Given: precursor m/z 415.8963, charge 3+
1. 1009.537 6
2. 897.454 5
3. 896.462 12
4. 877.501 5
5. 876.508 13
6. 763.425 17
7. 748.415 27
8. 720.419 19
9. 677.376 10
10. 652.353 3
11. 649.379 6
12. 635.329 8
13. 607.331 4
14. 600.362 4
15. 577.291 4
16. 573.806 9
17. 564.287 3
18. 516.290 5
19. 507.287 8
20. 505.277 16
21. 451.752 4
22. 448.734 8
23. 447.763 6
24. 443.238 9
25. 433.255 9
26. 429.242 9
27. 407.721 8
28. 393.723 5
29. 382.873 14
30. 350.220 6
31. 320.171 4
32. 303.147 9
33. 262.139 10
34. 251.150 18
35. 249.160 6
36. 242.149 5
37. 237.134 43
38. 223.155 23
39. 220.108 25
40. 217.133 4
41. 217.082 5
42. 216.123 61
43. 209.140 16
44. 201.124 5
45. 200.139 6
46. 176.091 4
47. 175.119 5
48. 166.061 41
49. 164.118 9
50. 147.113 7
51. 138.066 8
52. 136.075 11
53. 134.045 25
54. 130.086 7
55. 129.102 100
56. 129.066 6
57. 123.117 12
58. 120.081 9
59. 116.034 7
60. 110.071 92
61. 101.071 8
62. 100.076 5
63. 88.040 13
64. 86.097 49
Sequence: VHLYRPFAKD
Estimated confidence: confident, 99%
Elemental formula: C59H88N16O14
Calculated mass: 1244.6666 Da
Mass error: +0.4 ppm
Matched intensity: 39%
Bonds covered: 5 of 9
Source protein: Pyruvate:ferredoxin oxidoreductase (nifJ, E6MEU9)
Position in protein: 307-316
Protein's organism: Pseudoramibacter alactolyticus
Measured neutral mass: 1244.667 Da
Specificity: one end was not made by the enzyme
Assignments: 86.097 imm(L/I) | 88.040 imm(D) | 110.071 imm(H) | 116.034 y1-H2O | 120.081 imm(F) | 134.045 y1 | 136.075 imm(Y) | 209.140 a2 | 237.134 b2 | 262.139 y2 | 350.220 b3 | 382.873 y9^3 | 433.255 int LYR | 448.734 y7^2 | 505.277 y8^2 | 573.806 y9^2 | 652.353 b5-NH3 | 896.462 y7 | 1009.537 y8

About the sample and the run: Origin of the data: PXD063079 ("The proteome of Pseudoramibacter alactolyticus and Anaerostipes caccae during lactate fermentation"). Organisms in this study: Anaerostipes caccae and Pseudoramibacter alactolyticus. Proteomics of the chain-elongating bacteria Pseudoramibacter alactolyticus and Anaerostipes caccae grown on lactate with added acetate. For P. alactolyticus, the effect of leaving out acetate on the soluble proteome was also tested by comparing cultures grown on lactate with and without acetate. Sample conditions: material: cells; time: mid-exponential phase. Proteolysis: trypsin. Spectra were acquired by HCD fragmentation; the instrument was Q Exactive.